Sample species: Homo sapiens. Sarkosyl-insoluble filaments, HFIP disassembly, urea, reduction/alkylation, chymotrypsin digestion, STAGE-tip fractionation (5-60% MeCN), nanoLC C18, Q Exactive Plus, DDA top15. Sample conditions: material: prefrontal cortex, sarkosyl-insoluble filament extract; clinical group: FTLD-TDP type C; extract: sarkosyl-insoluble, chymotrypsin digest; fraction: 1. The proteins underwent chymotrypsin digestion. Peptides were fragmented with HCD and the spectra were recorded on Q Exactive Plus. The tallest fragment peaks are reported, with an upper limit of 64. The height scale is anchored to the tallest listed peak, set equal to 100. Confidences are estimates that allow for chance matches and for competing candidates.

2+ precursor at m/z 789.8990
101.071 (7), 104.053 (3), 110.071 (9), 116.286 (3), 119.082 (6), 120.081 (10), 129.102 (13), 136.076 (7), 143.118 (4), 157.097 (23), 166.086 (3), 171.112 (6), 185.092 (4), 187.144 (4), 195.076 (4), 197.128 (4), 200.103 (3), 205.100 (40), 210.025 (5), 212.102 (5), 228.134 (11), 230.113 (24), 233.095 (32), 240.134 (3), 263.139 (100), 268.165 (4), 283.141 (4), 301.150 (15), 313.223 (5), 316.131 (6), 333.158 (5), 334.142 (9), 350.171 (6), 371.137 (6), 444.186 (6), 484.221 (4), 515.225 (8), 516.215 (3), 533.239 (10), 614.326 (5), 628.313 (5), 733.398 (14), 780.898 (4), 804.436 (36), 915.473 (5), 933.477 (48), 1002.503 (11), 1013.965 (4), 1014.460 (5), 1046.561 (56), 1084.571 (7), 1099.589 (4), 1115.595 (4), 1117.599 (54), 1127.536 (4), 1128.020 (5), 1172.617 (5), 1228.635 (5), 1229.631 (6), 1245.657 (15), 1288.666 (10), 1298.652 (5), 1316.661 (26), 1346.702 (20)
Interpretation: TMTQALEARLGGSPF (99%)
Modifications: none
Molecular formula: C68H111N19O22S
Calculated mass: 1577.7872 Da
Share of listed intensity explained: 86%
Organism: Homo sapiens
Precursor neutral mass: 1577.783 Da
Labelled peaks: 101.071 -> imm(Q), 104.053 -> imm(M), 120.081 -> imm(F), 143.118 -> internal-LG-CO, 157.097 -> internal-SP-CO, 166.086 -> y1, 171.112 -> internal-LG, 185.092 -> internal-SP, 200.103 -> internal-QA, 205.100 -> a2, 212.102 -> internal-TQ-H2O, 228.134 -> internal-LGG, 230.113 -> internal-TQ, 233.095 -> b2, 263.139 -> y2, 283.141 -> internal-TQA-H2O, 301.150 -> internal-TQA, 316.131 -> b3-H2O, 334.142 -> b3, 350.171 -> y3, 444.186 -> b4-H2O, 515.225 -> b5-H2O, 516.215 -> b5-NH3, 533.239 -> b5, 614.326 -> y12-H2O^2, 628.313 -> b6-H2O, 733.398 -> y7, 780.898 -> precursor-H2O^2, 804.436 -> y8, 915.473 -> y9-H2O, 933.477 -> y9, 1002.503 -> b9, 1046.561 -> y10, 1099.589 -> y11-H2O, 1115.595 -> b10, 1117.599 -> y11, 1172.617 -> b11, 1228.635 -> y12-NH3, 1229.631 -> b12, 1245.657 -> y12, 1288.666 -> a13, 1298.652 -> b13-H2O, 1316.661 -> b13, 1346.702 -> y13